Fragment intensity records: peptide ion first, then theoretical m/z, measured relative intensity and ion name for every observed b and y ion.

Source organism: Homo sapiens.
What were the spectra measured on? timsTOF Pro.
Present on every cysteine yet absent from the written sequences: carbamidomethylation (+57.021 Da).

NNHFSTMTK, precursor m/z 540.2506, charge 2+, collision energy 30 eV
248.160   80 (y2)
366.152   63 (b3)
513.220   67 (b4)
567.281   71 (y5)
701.300   100 (b6)
714.349   38 (y6)
832.341   47 (b7)
851.408   67 (y7)
933.388   39 (b8)

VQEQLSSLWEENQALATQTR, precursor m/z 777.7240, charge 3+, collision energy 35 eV
404.225   100 (y3)
501.770   80 (y9 2+)
505.273   90 (y4)
576.310   67 (y5)
598.320   62 (b5)
689.394   96 (y6)
760.431   92 (y7)
772.384   92 (b7)
885.468   50 (b8)
888.490   71 (y8)
1002.533   34 (y9)
1131.575   19 (y10)
1200.589   57 (b10)
1260.618   40 (y11)

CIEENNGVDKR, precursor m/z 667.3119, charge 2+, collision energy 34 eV
303.214   100 (y2)
418.241   75 (y3)
574.331   76 (y5)
688.374   8 (y6)
802.417   68 (y7)
931.459   66 (y8)
1060.502   65 (y9)

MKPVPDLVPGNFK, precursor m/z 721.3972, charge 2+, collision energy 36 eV
260.143   26 (b2)
294.181   27 (y2)
456.264   29 (b4)
465.246   17 (y4)
562.298   100 (y5)
661.367   20 (y6)
668.344   22 (b6)
774.451   16 (y7)
781.428   20 (b7)
880.496   17 (b8)
889.478   15 (y8)
986.531   99 (y9)
1085.599   15 (y10)
1148.613   27 (b11)
1182.652   53 (y11)
1295.682   19 (b12)

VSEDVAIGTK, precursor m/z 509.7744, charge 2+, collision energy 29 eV
248.160   8 (y2)
305.182   19 (y3)
418.266   19 (y4)
431.177   17 (b4)
489.303   28 (y5)
530.246   6 (b5)
588.372   17 (y6)
601.283   3 (b6)
703.398   54 (y7)
714.367   10 (b7)
771.388   4 (b8)
832.441   57 (y8)
919.473   100 (y9)

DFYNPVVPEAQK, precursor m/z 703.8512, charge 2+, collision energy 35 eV
263.103   13 (b2)
275.171   25 (y2)
346.208   30 (y3)
426.166   42 (b3)
475.251   17 (y4)
540.209   17 (b4)
572.304   39 (y5)
637.262   8 (b5)
671.372   53 (y6)
736.330   15 (b6)
770.441   26 (y7)
835.398   14 (b7)
867.493   100 (y8)
932.451   15 (b8)
981.536   28 (y9)
1144.600   11 (y10)

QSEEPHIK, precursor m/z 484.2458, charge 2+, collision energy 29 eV
397.256   77 (y3)
474.183   59 (b4)
494.309   93 (y4)
623.351   45 (y5)
708.295   77 (b6)
752.394   64 (y6)
821.379   100 (b7)
839.426   80 (y7)

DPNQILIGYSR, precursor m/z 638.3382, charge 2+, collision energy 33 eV
327.130   72 (b3)
425.214   72 (y3)
455.188   48 (b4)
482.236   100 (y4)
568.273   53 (b5)
595.320   48 (y5)
708.404   77 (y6)
821.488   73 (y7)
851.462   20 (b8)
949.547   41 (y8)
1063.589   32 (y9)

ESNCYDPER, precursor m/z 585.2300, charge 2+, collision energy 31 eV
331.125   31 (b3)
401.214   25 (y3)
516.241   25 (y4)
679.305   100 (y5)
769.246   18 (b6)
839.335   26 (y6)
953.378   25 (y7)
1040.410   26 (y8)

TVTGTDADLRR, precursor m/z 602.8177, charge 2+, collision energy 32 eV
359.193   100 (b4)
460.240   30 (b5)
745.395   24 (y6)
846.443   43 (y7)
903.464   30 (y8)
1030.516   42 (b10)
1103.580   23 (y10)

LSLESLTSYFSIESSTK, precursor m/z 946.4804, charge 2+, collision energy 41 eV
422.225   100 (y4)
443.250   66 (b4)
551.267   16 (y5)
643.366   70 (b6)
664.351   82 (y6)
744.414   42 (b7)
751.383   92 (y7)
898.452   83 (y8)
1061.515   70 (y9)
1148.547   80 (y10)
1249.595   50 (y11)
1362.679   56 (y12)
1449.711   61 (y13)
1578.753   42 (y14)